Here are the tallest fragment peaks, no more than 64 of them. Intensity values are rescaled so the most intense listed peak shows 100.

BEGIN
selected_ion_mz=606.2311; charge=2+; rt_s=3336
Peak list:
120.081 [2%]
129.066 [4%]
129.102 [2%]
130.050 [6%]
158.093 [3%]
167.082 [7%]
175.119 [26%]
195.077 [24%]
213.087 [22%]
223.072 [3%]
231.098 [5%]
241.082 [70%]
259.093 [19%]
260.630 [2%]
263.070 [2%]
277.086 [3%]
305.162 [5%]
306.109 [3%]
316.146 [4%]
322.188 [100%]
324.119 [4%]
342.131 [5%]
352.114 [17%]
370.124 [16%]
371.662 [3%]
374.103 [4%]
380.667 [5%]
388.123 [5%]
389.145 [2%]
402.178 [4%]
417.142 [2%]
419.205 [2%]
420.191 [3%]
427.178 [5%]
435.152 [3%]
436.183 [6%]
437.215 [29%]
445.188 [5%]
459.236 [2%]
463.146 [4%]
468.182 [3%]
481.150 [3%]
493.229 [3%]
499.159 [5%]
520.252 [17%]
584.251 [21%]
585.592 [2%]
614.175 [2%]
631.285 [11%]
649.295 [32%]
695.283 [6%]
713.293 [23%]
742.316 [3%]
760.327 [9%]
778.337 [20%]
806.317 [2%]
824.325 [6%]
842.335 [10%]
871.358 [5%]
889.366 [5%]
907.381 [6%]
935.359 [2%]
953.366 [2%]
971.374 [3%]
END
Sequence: (-17.03)-QEEEEM(+15.99)DFR
Match confidence: 0.99
Monoisotopic mass: 1210.4448 Da
Intensity explained: 75%
Cleavages seen: 7 of 8
Source protein: RAC-alpha serine/threonine-protein kinase (AKT1, P31749)
Position in protein: 113-121
Organism: Homo sapiens
Order not shown by the fragments: Q1-E2
Annotation:
* 120.081 = F immonium
* 158.093 = y1-NH3
* 175.119 = y1
* 213.087 = a2
* 223.072 = b2-H2O
* 231.098 = int EE-CO
* 241.082 = b2
* 259.093 = int EE
* 263.070 = int M(+15.99)D
* 277.086 = int EM(+15.99)
* 305.162 = y2-NH3
* 322.188 = y2
* 342.131 = a3
* 352.114 = b3-H2O
* 370.124 = b3
* 419.205 = y3-H2O
* 420.191 = y3-NH3
* 437.215 = y3
* 520.252 = y4-CH4SO
* 584.251 = y4
* 649.295 = y5-CH4SO
* 695.283 = y5-H2O
* 713.293 = y5
* 778.337 = y6-CH4SO
* 824.325 = y6-H2O
* 842.335 = y6
* 907.381 = y7-CH4SO
* 953.366 = y7-H2O
* 971.374 = y7

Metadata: Sampled organism(s): Homo sapiens. Sample conditions: strain: HEK293T; material: cells; genotype: HA-AKT1 overexpression; time: 48 h post transfection; extract: HA immunoprecipitation, AKT1 gel band. Proteolysis was carried out with trypsin. The peptide ions were fragmented by HCD; the mass spectrometer was Orbitrap Fusion Lumos.